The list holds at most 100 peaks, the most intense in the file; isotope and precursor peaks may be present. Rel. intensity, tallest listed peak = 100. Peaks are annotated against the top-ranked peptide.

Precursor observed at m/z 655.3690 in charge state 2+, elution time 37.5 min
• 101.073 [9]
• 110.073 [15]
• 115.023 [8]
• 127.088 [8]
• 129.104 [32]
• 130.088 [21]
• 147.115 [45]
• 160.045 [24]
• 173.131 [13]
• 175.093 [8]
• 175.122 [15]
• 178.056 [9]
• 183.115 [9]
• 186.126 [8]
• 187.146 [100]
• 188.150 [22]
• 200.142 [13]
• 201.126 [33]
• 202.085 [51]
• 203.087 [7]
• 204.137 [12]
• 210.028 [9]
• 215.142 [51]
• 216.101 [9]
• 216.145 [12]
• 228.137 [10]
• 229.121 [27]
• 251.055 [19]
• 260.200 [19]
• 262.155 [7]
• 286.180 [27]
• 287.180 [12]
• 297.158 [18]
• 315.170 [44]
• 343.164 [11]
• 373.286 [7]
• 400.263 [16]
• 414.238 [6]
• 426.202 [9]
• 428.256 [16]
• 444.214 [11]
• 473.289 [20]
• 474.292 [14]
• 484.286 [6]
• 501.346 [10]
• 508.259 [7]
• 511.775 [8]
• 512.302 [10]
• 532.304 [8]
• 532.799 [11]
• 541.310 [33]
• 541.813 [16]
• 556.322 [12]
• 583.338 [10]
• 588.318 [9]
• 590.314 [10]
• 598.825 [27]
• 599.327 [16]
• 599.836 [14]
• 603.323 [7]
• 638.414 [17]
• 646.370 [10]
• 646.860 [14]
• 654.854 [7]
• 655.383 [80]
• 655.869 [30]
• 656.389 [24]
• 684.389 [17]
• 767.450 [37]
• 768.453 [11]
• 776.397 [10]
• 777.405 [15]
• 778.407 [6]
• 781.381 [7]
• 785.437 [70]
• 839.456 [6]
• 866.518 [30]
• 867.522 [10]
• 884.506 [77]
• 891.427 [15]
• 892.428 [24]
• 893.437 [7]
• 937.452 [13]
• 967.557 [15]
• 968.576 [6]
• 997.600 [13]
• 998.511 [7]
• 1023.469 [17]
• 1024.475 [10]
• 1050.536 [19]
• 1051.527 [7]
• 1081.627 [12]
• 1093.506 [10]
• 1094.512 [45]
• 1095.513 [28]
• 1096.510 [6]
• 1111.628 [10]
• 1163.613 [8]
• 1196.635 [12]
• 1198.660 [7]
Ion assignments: 147.115 is y1+, 315.170 is a3+, 767.450 is y6+, 201.126 is a2+, 541.310 is y9++, 129.104 is y1-H2O+, 866.518 is y7+, 229.121 is b2+, 598.825 is y10++, 130.088 is y1-NH3+, 260.200 is y2+, 1050.536 is b9+, 599.327 is y10++ isotope, 541.813 is y9++ isotope, 110.073 is imm. H, 646.860 is precursor-NH3++, 937.452 is b8+, 1196.635 is y10+, 768.453 is y6+ isotope, 444.214 is b4+, 343.164 is b3+, 532.799 is y9-NH3++, 867.522 is y7+ isotope, 590.314 is y10-NH3++, 501.346 is y4+, 101.073 is imm. Q, 426.202 is b4-H2O+, 1163.613 is b10+, 532.304 is y9-H2O++, 373.286 is y3+, 508.259 is int EHQL, 484.286 is y8++
Candidate: IDNTVEHQLIK (near certain)
Elemental formula: C57H96N16O19
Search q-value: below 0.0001
Likely co-fragmented peptide: TIAMDSTDGLQR (2+), giving 175.122 is y1+, 215.142 is b2+, 286.180 is b3+, 473.289 is y4+, 588.318 is y5+, 776.397 is y7+, 891.427 is y8+, 1093.506 is y10+

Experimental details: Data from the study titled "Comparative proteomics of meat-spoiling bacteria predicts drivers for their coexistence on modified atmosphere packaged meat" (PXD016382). The sample: material: bacterial cells; medium: meat simulation medium; time: exponential growth phase. The protease here was trypsin. Setup: Q Exactive HF-X, HCD.